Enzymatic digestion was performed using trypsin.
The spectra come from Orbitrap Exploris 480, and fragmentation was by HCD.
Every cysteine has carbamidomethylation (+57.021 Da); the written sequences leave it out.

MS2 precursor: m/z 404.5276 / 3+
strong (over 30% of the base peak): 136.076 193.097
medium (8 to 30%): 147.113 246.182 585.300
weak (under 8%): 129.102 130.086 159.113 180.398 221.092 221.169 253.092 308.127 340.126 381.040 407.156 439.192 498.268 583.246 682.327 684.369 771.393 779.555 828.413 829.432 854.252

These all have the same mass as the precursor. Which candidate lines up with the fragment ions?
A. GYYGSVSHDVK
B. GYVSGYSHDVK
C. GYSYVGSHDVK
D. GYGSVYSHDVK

Answer: A

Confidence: 0.99
Interpreted peaks: 129.10 y1-H2O, 130.09 y1-NH3, 136.08 Y immonium, 147.11 y1, 193.10 a2, 221.09 b2, 246.18 y2, 253.09 internal HD, 308.13 internal YGS, 340.13 internal SHD, 439.19 internal VSHD, 498.27 y4, 585.30 y5, 684.37 y6, 771.39 y7, 828.41 y8